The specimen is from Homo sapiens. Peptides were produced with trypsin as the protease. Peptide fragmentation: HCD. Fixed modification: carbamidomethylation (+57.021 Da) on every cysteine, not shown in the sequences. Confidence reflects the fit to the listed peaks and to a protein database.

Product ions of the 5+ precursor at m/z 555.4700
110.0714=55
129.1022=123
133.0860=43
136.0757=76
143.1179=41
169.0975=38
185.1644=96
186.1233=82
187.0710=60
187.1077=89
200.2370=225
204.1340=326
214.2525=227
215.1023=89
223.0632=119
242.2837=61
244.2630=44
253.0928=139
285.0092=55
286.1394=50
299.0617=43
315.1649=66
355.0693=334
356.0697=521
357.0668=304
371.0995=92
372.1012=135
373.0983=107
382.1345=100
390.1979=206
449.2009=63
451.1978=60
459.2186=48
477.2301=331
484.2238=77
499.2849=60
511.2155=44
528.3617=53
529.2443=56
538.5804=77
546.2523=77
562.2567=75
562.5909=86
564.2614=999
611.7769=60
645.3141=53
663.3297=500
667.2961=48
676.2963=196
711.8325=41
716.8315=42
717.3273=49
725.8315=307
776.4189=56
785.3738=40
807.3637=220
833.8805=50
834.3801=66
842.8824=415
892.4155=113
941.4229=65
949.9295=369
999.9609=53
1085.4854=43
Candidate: DHEKAEFEVHEVYAVDVLVSSGEGK (confidence 99%)
Modified residues: none | Formula: C122H185N31O43 | Theoretical neutral mass: 2772.3243 Da | Precursor mass error: -3.8 ppm | Cleavages seen: 16 of 24 | From protein: Proliferation-associated protein 2G4 (PA2G4, Q9UQ80) | Protein positions: 212-236 | Protein's organism: Homo sapiens
Peak assignments:
110.0714: H immonium
129.1022: y1-H2O
136.0757: Y immonium
186.1233: y2-H2O
187.0710: internal GE
187.1077: y2-NH3
204.1340: y2
215.1023: internal VD
253.0928: b2
286.1394: internal AVD
315.1649: y3-H2O
382.1345: b3
390.1979: y4
449.2009: internal YAVD
451.1978: b11^3+
459.2186: y5-H2O
477.2301: y5
484.2238: b12^3+
538.5804: b13^3+
546.2523: y6-H2O
562.2567: b14^3+
562.5909: b14^3+ isotope
564.2614: y6
611.7769: b10^2+
645.3141: y7-H2O
663.3297: y7
667.2961: b11-H2O^2+
676.2963: b11^2+
716.8315: b12-H2O^2+
717.3273: b12-H2O^2+ isotope
725.8315: b12^2+
776.4189: y8
807.3637: b13^2+
833.8805: b14-H2O^2+
834.3801: b14-H2O^2+ isotope
842.8824: b14^2+
892.4155: b15^2+
941.4229: b16-NH3^2+
949.9295: b16^2+
1085.4854: b9